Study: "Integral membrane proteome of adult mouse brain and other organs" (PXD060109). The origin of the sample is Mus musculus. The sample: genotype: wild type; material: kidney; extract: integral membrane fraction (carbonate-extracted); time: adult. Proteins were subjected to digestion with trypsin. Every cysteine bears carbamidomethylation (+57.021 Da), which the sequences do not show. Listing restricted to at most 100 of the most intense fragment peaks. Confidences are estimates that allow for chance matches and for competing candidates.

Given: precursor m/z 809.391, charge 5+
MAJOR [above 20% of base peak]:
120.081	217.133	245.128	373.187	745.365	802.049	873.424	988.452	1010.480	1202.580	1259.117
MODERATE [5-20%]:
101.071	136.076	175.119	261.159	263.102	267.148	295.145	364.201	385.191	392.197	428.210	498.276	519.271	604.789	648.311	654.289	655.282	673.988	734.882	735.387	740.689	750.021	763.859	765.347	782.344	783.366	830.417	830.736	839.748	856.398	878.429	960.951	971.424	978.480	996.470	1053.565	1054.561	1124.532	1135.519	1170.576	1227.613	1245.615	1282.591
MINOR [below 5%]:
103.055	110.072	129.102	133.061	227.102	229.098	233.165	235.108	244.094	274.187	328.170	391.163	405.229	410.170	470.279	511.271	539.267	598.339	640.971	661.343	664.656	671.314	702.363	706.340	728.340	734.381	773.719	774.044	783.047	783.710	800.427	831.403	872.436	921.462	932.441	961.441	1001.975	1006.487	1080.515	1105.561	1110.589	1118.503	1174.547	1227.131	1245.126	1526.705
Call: LFVTHGGMNSVM(ox)EAVHHGVPMVGIPFFFDQPENMVR [55%]; alternatively LFVTHGGM(ox)NSVMEAVHHGVPMVGIPFFFDQPENMVR [40%]
The peaks do not settle the modification site.
Protein match: UDP-glucuronosyltransferase 3A2 (Ugt3a2, Q8JZZ0)
Position in protein: 365-400
Annotation, assuming the first: y1 (175.119); y2 (274.187); y3 (405.229); y4 (519.271); y5 (648.311); y6 (745.365); y6²⁺ (373.187); y7 (873.424); y8 (988.452); y9 (1135.519); y10 (1282.591); y12 (1526.705); y12²⁺ (763.859); b2 (261.159); b5 (598.339); b17²⁺ (932.441); b18²⁺ (960.951); b18³⁺ (640.971); b19²⁺ (1010.480); b19³⁺ (673.988); b20³⁺ (706.340); b21²⁺ (1124.532); b21³⁺ (750.021); b22³⁺ (783.047); b23²⁺ (1202.580); b23³⁺ (802.049); b24²⁺ (1259.117); b24³⁺ (839.748); y6-NH3 (728.340); y7-NH3 (856.398); y7-H2O²⁺ (428.210); y8-NH3 (971.424); y9-NH3 (1118.503); b19-NH3²⁺ (1001.975); a2 (233.165); PF-CO internal (217.133); PE internal (227.102); PM internal (229.098); FD-CO internal (235.108); DQ internal (244.094); PF internal (245.128); FD internal (263.102); FF-CO internal (267.148); FF internal (295.145); VPM internal (328.170); GVPM internal (385.191); FDQ internal (391.163); PFF internal (392.197); FFD internal (410.170); PMVGI internal (498.276); PFFF internal (539.267); PFFFD internal (654.289); immonium Q (101.071); immonium H (110.072); immonium F (120.081)